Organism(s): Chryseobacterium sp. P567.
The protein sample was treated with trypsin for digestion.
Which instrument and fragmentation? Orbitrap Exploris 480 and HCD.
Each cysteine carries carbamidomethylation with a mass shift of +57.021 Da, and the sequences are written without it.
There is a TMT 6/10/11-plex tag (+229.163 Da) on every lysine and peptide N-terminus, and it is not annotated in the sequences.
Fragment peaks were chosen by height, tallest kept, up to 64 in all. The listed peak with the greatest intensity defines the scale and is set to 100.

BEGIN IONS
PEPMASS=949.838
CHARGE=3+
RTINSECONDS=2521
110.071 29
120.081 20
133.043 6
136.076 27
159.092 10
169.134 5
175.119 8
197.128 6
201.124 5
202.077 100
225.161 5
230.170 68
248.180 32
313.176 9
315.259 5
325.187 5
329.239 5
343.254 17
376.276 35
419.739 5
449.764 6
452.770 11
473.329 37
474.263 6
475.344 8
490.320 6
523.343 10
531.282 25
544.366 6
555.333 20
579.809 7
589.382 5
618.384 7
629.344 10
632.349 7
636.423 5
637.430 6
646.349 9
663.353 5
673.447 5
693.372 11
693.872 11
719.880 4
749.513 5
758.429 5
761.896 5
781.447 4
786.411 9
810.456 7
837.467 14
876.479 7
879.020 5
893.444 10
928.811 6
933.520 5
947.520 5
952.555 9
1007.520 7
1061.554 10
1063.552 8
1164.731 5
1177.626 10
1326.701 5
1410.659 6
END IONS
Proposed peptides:
1. LPDPASHNPVQWVGIMNSMAPK 0.99
PTMs: only the fixed ones
Theoretical neutral mass: 2846.4977 Da
Intensity explained: 46%
Cleavages seen: 15 of 21
Measured neutral mass: 2846.492 Da
Peak identities:
  376.276 y1
  473.329 y2
  544.366 y3
  876.479 y6
  1007.520 y7
  1177.626 y9
  343.254 b1
  555.333 b3
  810.456 b6
  947.520 b7
  474.263 b7^2
  1061.554 b8
  531.282 b8^2
  579.809 b9^2
  629.344 b10^2
  693.372 b11^2
  786.411 b12^2
  315.259 a1
  325.187 int. PVQ
  110.071 Imm-H
  159.092 Imm-W
  230.170 tag ion
  693.872 b11^2+i